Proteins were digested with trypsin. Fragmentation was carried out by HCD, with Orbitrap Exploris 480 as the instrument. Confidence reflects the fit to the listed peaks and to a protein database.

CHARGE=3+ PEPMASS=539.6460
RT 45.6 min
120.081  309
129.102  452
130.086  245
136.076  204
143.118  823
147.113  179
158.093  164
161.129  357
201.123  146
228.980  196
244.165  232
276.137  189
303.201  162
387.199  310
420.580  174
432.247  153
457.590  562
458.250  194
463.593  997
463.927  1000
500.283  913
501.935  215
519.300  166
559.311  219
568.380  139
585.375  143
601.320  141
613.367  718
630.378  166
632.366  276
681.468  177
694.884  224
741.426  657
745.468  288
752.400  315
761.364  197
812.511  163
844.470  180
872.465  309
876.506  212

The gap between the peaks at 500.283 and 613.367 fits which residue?
A residue mass of 113.084, that of leucine or isoleucine (L/I), matches the observed gap of 113.084.

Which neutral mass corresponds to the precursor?
1615.916 Da, where the mass equals 3 times (m/z − 1.00728).

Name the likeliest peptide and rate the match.
RTEILQMLLM(ox)KPK
Certainty: very strong
Not ruled out: none

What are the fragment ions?
129.102: y(1)-H2O
130.086: y(1)-NH3
147.113: y(1)
244.165: y(2)
387.199: b(3)
500.283: b(4)
519.300: y(4)
568.380: y(5)-CH4SO
585.375: a(5)
613.367: b(5)
681.468: y(6)-CH4SO
741.426: b(6)
745.468: y(6)
812.511: y(7)-CH4SO
844.470: a(7)
872.465: b(7)
876.506: y(7)

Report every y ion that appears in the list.
y1, y2, y4, y6 and y7.

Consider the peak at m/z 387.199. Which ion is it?
Assignment for m/z 387.199: b(3), i.e. the first 3 residues (RTE), charge 1+.

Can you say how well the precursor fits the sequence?
We calculate m/z 539.6457, so the error is +0.5 ppm.